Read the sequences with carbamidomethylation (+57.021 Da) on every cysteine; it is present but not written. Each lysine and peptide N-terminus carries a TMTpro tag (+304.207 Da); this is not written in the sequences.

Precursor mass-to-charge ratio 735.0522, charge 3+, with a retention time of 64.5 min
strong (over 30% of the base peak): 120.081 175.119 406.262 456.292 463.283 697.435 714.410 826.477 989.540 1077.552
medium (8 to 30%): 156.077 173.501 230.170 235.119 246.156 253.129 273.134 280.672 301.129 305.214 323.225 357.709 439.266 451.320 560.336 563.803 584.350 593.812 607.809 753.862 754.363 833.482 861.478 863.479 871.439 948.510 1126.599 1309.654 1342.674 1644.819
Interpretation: TGPPGFSEHYELQPLAR (99%)
PTMs: only the fixed ones
Formula: C94[13C]7H152N24[15N]2O29
Calculated mass: 2202.1394 Da
Error: -2.1 ppm
Matched intensity: 79%
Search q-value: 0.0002
Order taken from the database: P4-G5, P14-L15
Ions assigned:
| m/z | ion |
|---|---|
| 120.081 | imm. F |
| 175.119 | y1 |
| 246.156 | y2 |
| 273.134 | HY-CO internal |
| 301.129 | HY internal |
| 305.214 | tag ion |
| 406.262 | b1 |
| 439.266 | y4-NH3 |
| 456.292 | y4 |
| 463.283 | b2 |
| 560.336 | b3 |
| 563.803 | y9^2 |
| 584.350 | y5 |
| 607.809 | b9^2 |
| 697.435 | y6 |
| 714.410 | b5 |
| 753.862 | b11^2 |
| 754.363 | b11^2 iso1 |
| 826.477 | y7 |
| 833.482 | a6 |
| 861.478 | b6 |
| 948.510 | b7 |
| 989.540 | y8 |
| 1077.552 | b8 |
| 1126.599 | y9 |
| 1342.674 | y11 |

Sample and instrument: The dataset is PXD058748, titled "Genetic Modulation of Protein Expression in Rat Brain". Taxonomy: Rattus norvegicus. Conditions of this sample: material: whole brain. Digestion of the proteins employed trypsin. The mass spectrometer used was Orbitrap Fusion, with HCD as the fragmentation method.